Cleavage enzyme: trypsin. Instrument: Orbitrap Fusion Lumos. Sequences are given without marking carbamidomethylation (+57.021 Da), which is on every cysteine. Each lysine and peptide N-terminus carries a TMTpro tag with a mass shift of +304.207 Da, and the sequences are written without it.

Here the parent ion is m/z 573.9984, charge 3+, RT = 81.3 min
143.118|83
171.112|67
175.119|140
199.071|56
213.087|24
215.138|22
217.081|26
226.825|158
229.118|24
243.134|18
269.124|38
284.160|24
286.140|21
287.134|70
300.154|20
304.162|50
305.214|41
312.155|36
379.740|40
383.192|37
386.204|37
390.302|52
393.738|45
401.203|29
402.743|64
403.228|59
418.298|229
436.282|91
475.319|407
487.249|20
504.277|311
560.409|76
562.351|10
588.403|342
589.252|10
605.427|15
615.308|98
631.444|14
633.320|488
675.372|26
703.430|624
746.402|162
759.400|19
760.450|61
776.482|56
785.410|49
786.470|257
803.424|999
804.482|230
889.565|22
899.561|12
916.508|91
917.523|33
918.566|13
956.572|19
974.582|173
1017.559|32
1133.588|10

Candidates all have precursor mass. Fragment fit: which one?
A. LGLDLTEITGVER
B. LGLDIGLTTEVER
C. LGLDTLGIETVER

The peptide is LGLDTLGIETVER (C).

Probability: 0.99
Matched peaks: 143.118 [internal-GL-CO] | 171.112 [internal-GL] | 175.119 [y1] | 199.071 [internal-DT-H2O] | 215.138 [internal-TL] | 217.081 [internal-DT] | 229.118 [internal-LD] | 243.134 [internal-IE] | 286.140 [internal-GLD] | 287.134 [y2-NH3] | 300.154 [internal-GIE] | 304.162 [y2] | 305.214 [tag ion] | 386.204 [y3-NH3] | 390.302 [a1] | 401.203 [internal-GIET] | 403.228 [y3] | 418.298 [b1] | 475.319 [b2] | 487.249 [y4-NH3] | 504.277 [y4] | 560.409 [a3] | 588.403 [b3] | 615.308 [y5-H2O] | 633.320 [y5] | 703.430 [b4] | 746.402 [y6] | 776.482 [a5] | 785.410 [y7-H2O] | 786.470 [b5-H2O] | 803.424 [y7] | 804.482 [b5] | 916.508 [y8] | 956.572 [b7-H2O] | 974.582 [b7] | 1017.559 [y9]